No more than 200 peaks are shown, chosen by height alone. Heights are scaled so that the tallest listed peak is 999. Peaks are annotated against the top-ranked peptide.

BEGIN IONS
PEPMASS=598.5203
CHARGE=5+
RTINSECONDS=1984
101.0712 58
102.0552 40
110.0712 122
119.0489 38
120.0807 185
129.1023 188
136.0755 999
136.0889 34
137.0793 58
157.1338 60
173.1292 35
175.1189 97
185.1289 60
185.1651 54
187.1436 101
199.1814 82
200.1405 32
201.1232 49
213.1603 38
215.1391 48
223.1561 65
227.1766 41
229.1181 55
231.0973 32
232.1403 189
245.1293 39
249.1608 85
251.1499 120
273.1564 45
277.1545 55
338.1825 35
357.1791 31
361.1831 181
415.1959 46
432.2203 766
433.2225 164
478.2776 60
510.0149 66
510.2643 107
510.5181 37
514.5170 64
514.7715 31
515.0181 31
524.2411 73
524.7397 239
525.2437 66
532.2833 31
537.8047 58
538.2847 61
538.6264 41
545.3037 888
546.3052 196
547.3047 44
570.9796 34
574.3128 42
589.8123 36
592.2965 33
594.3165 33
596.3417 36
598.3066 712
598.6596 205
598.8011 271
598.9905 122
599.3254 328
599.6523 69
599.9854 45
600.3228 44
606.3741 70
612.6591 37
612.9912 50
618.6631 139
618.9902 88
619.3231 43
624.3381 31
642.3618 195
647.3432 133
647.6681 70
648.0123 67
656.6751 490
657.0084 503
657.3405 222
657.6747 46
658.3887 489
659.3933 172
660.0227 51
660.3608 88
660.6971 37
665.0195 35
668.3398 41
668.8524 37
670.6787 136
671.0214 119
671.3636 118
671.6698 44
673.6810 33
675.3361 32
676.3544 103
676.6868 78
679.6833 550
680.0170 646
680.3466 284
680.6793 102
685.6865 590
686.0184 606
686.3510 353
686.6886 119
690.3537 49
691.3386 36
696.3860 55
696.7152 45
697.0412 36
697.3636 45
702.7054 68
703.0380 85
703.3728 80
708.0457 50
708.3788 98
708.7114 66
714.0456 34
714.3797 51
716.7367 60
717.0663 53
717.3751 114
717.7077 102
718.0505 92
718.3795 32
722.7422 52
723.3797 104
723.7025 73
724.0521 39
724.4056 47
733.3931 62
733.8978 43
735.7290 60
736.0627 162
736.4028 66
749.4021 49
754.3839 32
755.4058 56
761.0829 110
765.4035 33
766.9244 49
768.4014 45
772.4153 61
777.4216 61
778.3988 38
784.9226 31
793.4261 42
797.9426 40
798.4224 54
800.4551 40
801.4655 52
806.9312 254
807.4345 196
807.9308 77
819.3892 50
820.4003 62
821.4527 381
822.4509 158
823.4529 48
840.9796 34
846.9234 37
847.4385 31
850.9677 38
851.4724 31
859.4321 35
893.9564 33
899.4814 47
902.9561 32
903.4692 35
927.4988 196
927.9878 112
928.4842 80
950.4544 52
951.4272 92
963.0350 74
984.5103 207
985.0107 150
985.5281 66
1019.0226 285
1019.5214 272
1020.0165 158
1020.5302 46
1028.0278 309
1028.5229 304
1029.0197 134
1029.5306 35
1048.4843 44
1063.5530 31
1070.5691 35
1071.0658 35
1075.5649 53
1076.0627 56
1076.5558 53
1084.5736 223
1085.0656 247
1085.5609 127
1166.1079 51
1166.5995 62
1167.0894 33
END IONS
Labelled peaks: 175.1189: y1, 232.1403: y2, 361.1831: y3, 432.2203: y4, 545.3037: y5, 273.1564: y5^2, 658.3887: y6, 821.4527: y7, 251.1499: b2, 478.2776: b4, 606.3741: b5, 733.3931: b12^2, 806.9312: b13^2, 618.6631: b16^3, 984.5103: b17^2, 656.6751: b17^3, 1028.0278: b18^2, 685.6865: b18^3, 1084.5736: b19^2, 723.3797: b19^3, 1166.1079: b20^2, 415.1959: y4-17, 798.4224: b13-17^2, 1019.0226: b18-18^2, 1075.5649: b19-18^2, 223.1561: a2, 157.1338: internal LA-28, 173.1292: internal SL-28, 185.1289: internal LA, 199.1814: internal LL-28, 201.1232: internal SL, 227.1766: internal LL, 245.1293: internal FP, 249.1608: internal LY-28, 277.1545: internal LY, 101.0712: Imm-Q, 102.0552: Imm-E, 110.0712: Imm-H, 120.0807: Imm-F, 136.0755: Imm-Y, 137.0793: Imm-Y M+1, 433.2225: y4 M+1, 546.3052: y5 M+1, 547.3047: y5 M+2, 657.0084: b17^3 M+1, 657.3405: b17^3 M+2, 657.6747: b17^3 M+3, 659.3933: y6 M+1, 686.0184: b18^3 M+1, 686.3510: b18^3 M+2, 686.6886: b18^3 M+3, 733.8978: b12^2 M+1, 807.4345: b13^2 M+1, 807.9308: b13^2 M+2, 822.4509: y7 M+1, 823.4529: y7 M+2, 985.0107: b17^2 M+1, 1019.5214: b18-18^2 M+1, 1020.0165: b18-18^2 M+2, 1028.5229: b18^2 M+1, 1029.0197: b18^2 M+2, 1076.0627: b19-18^2 M+1, 1076.5558: b19-18^2 M+2, 1166.5995: b20^2 M+1
Plausible peptides: {"HLNIKPQVDRYTFPSGNSLYLLAEGR": 0.99}
Formula: C135H210N38O39 | Cleavages seen: 15 of 25 | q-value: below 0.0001 | Protein match: Adenosylhomocysteinase (ahcY, B2UR10) | Protein positions: 357-382 | Measured neutral mass: 2987.565 Da | Order not shown by the fragments: H1-L2, N3-I4, P6-T12, P14-G16

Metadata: Sample organism: Akkermansia muciniphila ATCC BAA-835. The protease here was trypsin. These are HCD spectra acquired on Orbitrap Exploris 480.